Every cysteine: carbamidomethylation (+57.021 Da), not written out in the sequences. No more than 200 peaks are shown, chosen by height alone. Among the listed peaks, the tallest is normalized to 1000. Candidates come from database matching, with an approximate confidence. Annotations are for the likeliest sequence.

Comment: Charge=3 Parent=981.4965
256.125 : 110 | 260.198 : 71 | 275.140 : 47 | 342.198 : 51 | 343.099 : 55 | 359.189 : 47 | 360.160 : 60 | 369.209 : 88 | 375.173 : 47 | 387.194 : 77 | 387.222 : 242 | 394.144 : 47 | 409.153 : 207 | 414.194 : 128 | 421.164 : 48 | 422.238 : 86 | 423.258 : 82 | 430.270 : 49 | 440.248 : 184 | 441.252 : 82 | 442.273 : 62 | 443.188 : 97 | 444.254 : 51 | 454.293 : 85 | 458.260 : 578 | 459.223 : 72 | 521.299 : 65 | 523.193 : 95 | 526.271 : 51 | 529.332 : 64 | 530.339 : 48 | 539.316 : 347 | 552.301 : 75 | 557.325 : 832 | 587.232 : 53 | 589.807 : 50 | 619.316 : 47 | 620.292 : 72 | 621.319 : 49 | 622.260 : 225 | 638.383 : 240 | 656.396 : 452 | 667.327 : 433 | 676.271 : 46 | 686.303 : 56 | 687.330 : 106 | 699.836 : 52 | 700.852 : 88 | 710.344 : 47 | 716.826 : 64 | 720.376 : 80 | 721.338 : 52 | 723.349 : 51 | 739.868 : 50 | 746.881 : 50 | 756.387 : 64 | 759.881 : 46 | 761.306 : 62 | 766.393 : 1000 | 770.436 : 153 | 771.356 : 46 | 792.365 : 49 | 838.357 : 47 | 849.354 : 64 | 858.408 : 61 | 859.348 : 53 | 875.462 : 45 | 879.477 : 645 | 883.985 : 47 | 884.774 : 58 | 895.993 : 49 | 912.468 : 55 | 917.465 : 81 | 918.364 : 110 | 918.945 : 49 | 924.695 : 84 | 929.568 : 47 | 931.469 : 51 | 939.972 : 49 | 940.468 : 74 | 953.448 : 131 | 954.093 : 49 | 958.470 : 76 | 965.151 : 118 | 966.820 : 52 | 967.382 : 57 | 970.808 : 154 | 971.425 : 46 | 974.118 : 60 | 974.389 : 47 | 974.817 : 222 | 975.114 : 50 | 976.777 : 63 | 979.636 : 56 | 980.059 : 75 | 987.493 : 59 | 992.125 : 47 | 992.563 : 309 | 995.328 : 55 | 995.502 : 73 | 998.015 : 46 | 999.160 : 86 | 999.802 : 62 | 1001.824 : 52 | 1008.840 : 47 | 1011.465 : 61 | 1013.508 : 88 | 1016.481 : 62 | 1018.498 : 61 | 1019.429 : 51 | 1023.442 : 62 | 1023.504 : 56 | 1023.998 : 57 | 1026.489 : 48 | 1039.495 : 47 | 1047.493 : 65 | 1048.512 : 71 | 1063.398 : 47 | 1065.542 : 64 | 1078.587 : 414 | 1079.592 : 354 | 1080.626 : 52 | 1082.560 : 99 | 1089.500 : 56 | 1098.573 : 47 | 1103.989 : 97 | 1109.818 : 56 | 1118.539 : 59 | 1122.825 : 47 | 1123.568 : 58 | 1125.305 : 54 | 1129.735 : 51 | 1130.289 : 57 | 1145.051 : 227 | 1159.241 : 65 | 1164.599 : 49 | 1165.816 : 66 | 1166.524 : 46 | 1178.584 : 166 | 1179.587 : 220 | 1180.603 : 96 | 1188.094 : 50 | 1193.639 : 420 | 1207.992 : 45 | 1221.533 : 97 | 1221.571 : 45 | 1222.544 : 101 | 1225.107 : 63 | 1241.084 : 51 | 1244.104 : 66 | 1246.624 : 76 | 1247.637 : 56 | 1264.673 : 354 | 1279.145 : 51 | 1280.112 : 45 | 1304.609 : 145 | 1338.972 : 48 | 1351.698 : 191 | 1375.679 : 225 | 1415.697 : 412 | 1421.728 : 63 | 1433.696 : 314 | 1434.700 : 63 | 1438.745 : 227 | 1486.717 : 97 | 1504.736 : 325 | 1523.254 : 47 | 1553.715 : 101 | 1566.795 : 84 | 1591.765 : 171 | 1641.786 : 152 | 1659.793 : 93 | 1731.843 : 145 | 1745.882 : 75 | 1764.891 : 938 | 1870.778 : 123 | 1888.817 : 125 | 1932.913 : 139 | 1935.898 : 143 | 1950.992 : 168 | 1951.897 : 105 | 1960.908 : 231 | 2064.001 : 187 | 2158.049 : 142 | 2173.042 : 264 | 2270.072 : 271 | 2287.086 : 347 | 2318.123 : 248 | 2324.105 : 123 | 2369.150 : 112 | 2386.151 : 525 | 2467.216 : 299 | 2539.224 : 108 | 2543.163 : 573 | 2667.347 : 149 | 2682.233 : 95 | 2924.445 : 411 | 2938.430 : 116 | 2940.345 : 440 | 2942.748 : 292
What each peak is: 256.13 [b3-H2O], 260.20 [y2], 369.21 [b4-H2O], 387.22 [b4], 409.15 [NM[Oxidation]F internal], 414.19 [PTGAS internal], 423.26 [y3], 440.25 [y7(2+)], 458.26 [b5], 523.19 [NM[Oxidation]FN internal], 529.33 [a6], 539.32 [b6-H2O], 552.30 [y4], 557.33 [b6], 638.38 [b7-H2O], 656.40 [b7], 667.33 [y5], 746.88 [y14-NH3(2+)], 766.39 [y6], 770.44 [b8], 879.48 [y7], 917.47 [b9], 931.47 [y18-NH3(2+)], 939.97 [y18(2+)], 940.47 [y18(2+)+i], 992.56 [y8], 1013.51 [y19(2+)], 1178.58 [b11], 1179.59 [b11+i], 1193.64 [y10], 1264.67 [y11], 1351.70 [y12], 1415.70 [b14-H2O], 1433.70 [b14], 1434.70 [b14+i], 1438.75 [y13], 1486.72 [b15-H2O], 1504.74 [b15], 1566.80 [y15], 1591.77 [b16], 1731.84 [b18-H2O], 1764.89 [y17], 1932.91 [b20-H2O], 2064.00 [b21], 2173.04 [y20], 2270.07 [y21-NH3], 2287.09 [y21], 2369.15 [y22-NH3], 2386.15 [y22], 2467.22 [y23-H2O], 2539.22 [y24-NH3]
Match: SSVLAVVNM[Oxidation]FNPTGASSANSLIVDEYLK 0.99
Theoretical neutral mass: 2941.4743 Da
Error: -2.2 ppm
Backbone bonds with an ion: 21 of 27
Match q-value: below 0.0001

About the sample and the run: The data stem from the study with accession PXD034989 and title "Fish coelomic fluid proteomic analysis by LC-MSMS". The proteins underwent trypsin digestion. The peptides were measured on timsTOF Pro.